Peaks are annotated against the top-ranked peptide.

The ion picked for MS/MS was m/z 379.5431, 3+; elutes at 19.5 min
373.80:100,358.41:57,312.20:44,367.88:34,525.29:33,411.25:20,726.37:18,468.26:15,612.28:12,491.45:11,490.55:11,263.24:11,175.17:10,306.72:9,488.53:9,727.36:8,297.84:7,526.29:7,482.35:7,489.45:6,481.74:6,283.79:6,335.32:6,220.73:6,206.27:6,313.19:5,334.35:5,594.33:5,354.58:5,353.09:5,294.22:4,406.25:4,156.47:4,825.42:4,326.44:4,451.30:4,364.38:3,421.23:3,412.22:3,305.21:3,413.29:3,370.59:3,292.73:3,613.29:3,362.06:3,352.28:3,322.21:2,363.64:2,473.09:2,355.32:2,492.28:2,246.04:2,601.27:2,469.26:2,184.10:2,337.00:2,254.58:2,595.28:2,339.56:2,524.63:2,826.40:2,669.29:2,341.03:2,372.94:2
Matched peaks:
175.17 y(1)
263.24 y(4)(2+)
306.72 y(5)(2+)
312.20 y(2)
335.32 y(6)(2+)
363.64 b(4)(2+)
373.80 parent-H2O(3+)
411.25 y(3)
412.22 y(3) iso1
468.26 b(1)
469.26 b(1) iso1
481.74 b(6)(2+)
525.29 y(4) or b(2)
612.28 y(5) or b(3)
669.29 y(6)
726.37 b(4)
727.36 b(4) iso1
825.42 b(5)
826.40 b(5) iso1
Peptide call: (tmtpro)-YGSNVHR
Match probability: 99%
PTMs: a TMTpro tag on the N-terminus
Chemical formula: C43[13C]7H78N14[15N]2O14
Bonds covered: 6 of 6
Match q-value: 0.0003
Neutral mass: 1135.607 Da
Stretches of unproven order: none

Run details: Species of origin: Rattus norvegicus. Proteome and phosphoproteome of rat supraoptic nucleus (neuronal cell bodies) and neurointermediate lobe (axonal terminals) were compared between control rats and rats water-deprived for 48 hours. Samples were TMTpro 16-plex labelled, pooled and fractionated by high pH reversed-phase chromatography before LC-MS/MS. Peptides were generated by digestion with trypsin. The spectra come from Orbitrap Fusion Lumos, and fragmentation was by CID. The fragment scans are low resolution (about ±0.5 m/z).